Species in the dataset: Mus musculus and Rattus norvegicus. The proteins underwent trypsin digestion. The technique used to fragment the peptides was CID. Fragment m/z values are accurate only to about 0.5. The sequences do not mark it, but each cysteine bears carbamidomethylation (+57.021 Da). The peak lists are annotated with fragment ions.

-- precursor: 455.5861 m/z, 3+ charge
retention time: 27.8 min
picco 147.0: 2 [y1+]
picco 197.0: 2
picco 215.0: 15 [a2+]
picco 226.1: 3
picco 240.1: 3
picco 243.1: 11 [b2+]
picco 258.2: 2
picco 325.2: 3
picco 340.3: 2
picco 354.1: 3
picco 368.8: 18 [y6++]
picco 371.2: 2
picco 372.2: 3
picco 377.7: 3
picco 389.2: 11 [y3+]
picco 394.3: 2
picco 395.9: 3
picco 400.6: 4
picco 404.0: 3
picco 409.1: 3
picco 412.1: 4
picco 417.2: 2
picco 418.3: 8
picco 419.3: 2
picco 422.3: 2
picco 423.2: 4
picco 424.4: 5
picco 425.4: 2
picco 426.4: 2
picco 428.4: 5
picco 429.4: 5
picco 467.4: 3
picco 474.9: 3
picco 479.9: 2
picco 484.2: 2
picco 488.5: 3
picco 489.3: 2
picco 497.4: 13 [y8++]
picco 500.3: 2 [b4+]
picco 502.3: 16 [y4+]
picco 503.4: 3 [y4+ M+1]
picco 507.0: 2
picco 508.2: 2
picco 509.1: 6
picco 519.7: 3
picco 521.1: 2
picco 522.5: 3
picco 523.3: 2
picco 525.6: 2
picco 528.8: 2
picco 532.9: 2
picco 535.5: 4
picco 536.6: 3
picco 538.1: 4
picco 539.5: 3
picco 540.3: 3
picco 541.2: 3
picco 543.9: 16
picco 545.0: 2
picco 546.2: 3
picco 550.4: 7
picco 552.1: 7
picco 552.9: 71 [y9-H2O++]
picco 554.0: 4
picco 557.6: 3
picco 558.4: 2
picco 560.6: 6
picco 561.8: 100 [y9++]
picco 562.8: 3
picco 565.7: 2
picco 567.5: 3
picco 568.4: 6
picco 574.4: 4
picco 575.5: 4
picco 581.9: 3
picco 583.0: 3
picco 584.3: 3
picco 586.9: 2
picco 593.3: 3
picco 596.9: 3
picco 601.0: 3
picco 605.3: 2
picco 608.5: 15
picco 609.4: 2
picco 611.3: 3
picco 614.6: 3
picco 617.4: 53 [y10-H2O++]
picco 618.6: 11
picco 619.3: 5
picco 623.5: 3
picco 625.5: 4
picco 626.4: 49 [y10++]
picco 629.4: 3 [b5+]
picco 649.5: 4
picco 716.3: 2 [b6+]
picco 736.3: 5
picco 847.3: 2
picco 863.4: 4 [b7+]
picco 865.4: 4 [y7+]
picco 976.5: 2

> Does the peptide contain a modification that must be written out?
The answer is no.

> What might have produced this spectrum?
LEEKESFLNKK (very strong)

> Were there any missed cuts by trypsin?
2: after K4 and K10.